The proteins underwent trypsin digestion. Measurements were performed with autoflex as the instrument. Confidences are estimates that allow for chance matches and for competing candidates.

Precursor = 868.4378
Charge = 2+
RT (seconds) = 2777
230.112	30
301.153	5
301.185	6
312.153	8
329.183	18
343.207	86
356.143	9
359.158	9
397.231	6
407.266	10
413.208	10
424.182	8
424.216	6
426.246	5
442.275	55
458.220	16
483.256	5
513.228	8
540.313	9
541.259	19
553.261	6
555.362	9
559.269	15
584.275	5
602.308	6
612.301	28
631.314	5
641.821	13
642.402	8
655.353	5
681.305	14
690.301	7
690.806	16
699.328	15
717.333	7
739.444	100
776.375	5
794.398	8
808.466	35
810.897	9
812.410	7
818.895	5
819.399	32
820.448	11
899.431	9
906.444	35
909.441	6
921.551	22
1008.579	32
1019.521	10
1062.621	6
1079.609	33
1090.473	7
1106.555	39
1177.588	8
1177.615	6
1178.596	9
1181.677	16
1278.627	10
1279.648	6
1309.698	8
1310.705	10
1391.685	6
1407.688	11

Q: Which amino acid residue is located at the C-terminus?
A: It is arginine (R).

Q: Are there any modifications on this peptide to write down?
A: Yes, report phosphorylation on S10.

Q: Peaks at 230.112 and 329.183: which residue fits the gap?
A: Between the peaks lies a gap of 99.071, matching valine (V), for which the residue mass is 99.068.

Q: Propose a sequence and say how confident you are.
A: SAAVETASLS(+79.97)PSLVPAR
Match confidence: 0.98
Alternatives: -

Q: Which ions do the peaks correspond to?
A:
230.112 → b3
301.185 → a4
329.183 → b4
343.207 → y3
442.275 → y4
458.220 → b5
540.313 → y11-H3PO4^2
541.259 → b6-H2O
555.362 → y5
559.269 → b6
612.301 → b7-H2O
631.314 → y12-NH3^2
642.402 → y6
655.353 → y13-H3PO4^2
699.328 → b8-H2O
717.333 → b8
739.444 → y7
808.466 → y8-H3PO4
812.410 → b9-H2O
899.431 → b10-H3PO4
906.444 → y8
921.551 → y9-H3PO4
1008.579 → y10-H3PO4
1019.521 → y9
1079.609 → y11-H3PO4
1106.555 → y10
1177.588 → y11
1178.596 → y11+i
1278.627 → y12
1309.698 → y13-H3PO4
1310.705 → y13-H3PO4+i
1407.688 → y13